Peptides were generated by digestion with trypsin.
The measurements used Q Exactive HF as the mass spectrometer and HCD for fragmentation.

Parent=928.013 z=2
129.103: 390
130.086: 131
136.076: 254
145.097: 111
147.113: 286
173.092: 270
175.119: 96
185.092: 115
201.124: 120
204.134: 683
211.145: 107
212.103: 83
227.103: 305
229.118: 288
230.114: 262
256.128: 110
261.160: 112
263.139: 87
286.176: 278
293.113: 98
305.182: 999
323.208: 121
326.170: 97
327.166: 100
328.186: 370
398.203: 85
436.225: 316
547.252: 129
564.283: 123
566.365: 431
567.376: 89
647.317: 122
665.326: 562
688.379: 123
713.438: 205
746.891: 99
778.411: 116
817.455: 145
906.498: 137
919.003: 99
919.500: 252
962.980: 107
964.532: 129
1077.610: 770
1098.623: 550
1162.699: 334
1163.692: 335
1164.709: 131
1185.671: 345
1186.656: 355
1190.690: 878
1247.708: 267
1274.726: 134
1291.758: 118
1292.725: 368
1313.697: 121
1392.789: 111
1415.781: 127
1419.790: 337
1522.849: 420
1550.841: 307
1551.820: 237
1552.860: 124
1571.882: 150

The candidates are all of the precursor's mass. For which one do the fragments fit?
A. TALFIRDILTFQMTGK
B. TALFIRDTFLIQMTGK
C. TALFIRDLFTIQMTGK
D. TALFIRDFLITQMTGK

D. For the b and y ions, the match counts are 11 for A, 11 for B, 13 for C and 16 for D.

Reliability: 0.99
Fragment matches: y3+ (305.182) | b10+ (1190.690) | b9+ (1077.610) | y2+ (204.134) | y6+ (665.326) | a13+ (1522.849) | y1-H2O+ (129.103) | b12+ (1419.790) | a10+ (1162.699) | y4+ (436.225) | b13+ (1550.841) | y1+ (147.113) | b3+ (286.176) | b2+ (173.092) | internal-TQ (230.114) | precursor-NH3++ (919.500) | y13-H2O+ (1551.820) | b7+ (817.455) | b11-NH3+ (1274.726) | y1-NH3+ (130.086) | y5-NH3+ (547.252) | b8+ (964.532) | y5+ (564.283) | y6-H2O+ (647.317) | b11+ (1291.758) | y7+ (778.411) | internal-LF (261.160) | a2+ (145.097) | precursor-H2O++ (919.003) | internal-TQ-H2O (212.103)